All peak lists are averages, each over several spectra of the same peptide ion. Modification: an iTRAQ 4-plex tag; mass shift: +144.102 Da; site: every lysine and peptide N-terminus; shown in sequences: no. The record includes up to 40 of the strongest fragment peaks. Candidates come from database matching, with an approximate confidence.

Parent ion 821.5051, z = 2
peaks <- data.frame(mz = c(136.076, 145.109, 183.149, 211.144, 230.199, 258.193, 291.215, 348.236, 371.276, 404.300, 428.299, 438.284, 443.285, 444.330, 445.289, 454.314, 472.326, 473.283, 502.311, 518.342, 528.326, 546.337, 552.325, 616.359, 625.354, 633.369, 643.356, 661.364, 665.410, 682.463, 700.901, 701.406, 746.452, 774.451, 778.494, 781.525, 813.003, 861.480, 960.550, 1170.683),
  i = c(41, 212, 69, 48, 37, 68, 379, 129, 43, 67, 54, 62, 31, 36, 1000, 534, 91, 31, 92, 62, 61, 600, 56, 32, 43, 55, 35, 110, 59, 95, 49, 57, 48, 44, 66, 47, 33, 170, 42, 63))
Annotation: y1 = 291.215, y2 = 348.236, y3 = 445.289, y4 = 546.337, y5 = 661.364, y6 = 774.451, y7 = 861.480, y8 = 960.550, y10 = 1170.683, b1 = 258.193, b2 = 371.276, b3 = 472.326, b5 = 682.463, b6 = 781.525, y4-H2O = 528.326, y5-H2O = 643.356, b3-H2O = 454.314, a1 = 230.199, a3 = 444.330, int(PL-CO) = 183.149, int(PL) = 211.144, int(PLVSLD) = 625.354, tag ion = 145.109
Top candidate: ILTPLVSLDTPGK (99%)
Mods: only the fixed ones | Molecular formula: C70[13C]6H132N16[15N]2O21 | Monoisotopic mass: 1640.9956 Da | Cleavages seen: 11 of 12 | Order not fixed by the main ion series: P4-L5

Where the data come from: The sample under study is from Plasmodium falciparum. The method of fragmentation was HCD.